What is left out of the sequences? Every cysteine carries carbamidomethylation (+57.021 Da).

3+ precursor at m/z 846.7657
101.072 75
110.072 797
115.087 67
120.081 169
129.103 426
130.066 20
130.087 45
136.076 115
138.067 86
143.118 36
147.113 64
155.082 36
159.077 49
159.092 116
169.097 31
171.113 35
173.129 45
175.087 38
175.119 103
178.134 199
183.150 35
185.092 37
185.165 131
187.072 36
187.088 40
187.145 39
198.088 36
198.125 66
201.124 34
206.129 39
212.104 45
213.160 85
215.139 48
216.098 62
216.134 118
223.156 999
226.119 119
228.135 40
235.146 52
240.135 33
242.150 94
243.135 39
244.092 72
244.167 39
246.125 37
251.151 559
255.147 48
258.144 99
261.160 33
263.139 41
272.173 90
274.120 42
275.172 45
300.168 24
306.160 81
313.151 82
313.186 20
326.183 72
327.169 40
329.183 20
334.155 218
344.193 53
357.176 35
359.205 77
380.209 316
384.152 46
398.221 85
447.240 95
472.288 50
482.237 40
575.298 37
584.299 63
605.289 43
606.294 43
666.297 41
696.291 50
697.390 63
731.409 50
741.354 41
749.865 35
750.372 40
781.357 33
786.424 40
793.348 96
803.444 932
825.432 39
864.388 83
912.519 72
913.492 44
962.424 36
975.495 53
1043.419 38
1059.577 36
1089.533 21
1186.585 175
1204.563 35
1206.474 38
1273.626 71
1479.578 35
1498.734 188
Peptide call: HIFWLQSKPQSPNGDPSFLSPR
Confidence in the match: 99%
Mods: none
Chemical formula: C117H172N32O32
Theoretical neutral mass: 2537.2815 Da
Mass error: -2.5 ppm
Intensity explained: 68%
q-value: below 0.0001
Source protein: Pru domain-containing protein (NCU02634, V5IQU7)
Organism: Neurospora crassa
Precursor neutral mass: 2537.275 Da
Residues the ladder does not order: H1-I2, S7-K8, P9-Q10, G14-D15, P16-F18
Peak labels: 101.072 immonium Q, 110.072 immonium H, 120.081 immonium F, 159.092 immonium W, 173.129 int LS-CO, 175.119 y1+, 185.092 int SP, 198.088 int QS-H2O, 198.125 int PQ-CO, 201.124 int LS, 212.104 int PN, 216.098 int QS, 216.134 int SK, 223.156 a2+, 226.119 int PQ, 228.135 y4-NH3++, 242.150 int LQ, 251.151 b2+, 255.147 y2-NH3+, 261.160 int IF, 272.173 y2+, 306.160 int FW-CO, 313.151 int PQS, 313.186 int SKP, 326.183 int QSK-H2O, 329.183 int LQS, 334.155 int FW, 344.193 int QSK, 359.205 y3+, 380.209 b3-H2O+, 384.152 int PNGD, 398.221 b3+, 447.240 int IFW, 472.288 y4+, 575.298 int FWLQ, 584.299 b4+, 697.390 b5+, 741.354 y14-NH3++, 749.865 y14++, 750.372 y14++ isotope, 786.424 y7-NH3+, 803.444 y7+, 825.432 b6+, 975.495 y9+, 1089.533 y10+, 1186.585 y11+, 1273.626 y12+, 1498.734 y14+

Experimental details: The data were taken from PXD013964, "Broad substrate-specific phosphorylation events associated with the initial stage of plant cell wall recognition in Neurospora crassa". Sample from Neurospora crassa. The sample: strain: FGSC 2489; genotype: wild type; medium: Vogel's salts, pre-grown on 2% sucrose; treatment: cellobiose; dose: 0.5%; time: 2 minute. Proteins were digested with trypsin. Data acquired on Q Exactive.